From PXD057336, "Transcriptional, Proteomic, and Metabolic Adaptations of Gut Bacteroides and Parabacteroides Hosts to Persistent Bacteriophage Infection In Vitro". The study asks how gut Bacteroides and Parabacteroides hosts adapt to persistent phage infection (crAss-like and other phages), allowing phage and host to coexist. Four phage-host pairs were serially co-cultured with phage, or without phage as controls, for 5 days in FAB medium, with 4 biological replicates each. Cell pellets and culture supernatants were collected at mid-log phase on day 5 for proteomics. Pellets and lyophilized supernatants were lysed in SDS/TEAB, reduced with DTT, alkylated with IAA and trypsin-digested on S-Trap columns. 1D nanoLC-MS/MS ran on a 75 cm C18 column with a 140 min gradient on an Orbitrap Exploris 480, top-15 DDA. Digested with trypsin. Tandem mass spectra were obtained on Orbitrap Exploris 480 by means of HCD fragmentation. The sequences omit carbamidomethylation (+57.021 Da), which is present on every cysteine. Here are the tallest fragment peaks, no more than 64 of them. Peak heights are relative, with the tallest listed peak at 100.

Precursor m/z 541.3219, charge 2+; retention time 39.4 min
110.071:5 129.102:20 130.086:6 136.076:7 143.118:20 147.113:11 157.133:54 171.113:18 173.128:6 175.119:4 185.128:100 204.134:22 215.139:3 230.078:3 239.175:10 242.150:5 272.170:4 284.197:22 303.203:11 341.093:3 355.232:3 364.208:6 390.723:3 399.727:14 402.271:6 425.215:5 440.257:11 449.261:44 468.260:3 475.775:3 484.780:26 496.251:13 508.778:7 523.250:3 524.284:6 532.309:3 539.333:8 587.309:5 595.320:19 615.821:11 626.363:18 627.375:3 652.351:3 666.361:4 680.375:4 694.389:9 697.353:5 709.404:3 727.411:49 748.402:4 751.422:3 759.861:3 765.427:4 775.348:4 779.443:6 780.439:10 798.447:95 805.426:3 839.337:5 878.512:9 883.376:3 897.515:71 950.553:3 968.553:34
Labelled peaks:
110.071	Imm-H
129.102	y1-H2O
130.086	y1-NH3
143.118	internal AV-CO
147.113	y1
157.133	a2
171.113	internal AV
185.128	b2
204.134	y2
242.150	internal AVA
284.197	b3
303.203	y3
355.232	b4
364.208	y7++
390.723	y8-H2O++
399.727	y8++
402.271	y4
425.215	internal TSHV
440.257	y9-H2O++
449.261	y9++
475.775	y10-H2O++
484.780	y10++
539.333	y5
626.363	y6
680.375	b7
709.404	y7-H2O
727.411	y7
779.443	b8
780.439	y8-H2O
798.447	y8
878.512	b9
897.515	y9
968.553	y10
Hits:
1. IAVATSHVVGK 0.99
Modifications: none; Chemical formula: C48H84N14O14; Intensity explained: 81%; Bond coverage: 10 of 10; Observed mass: 1080.629 Da; Residues the ladder does not order: none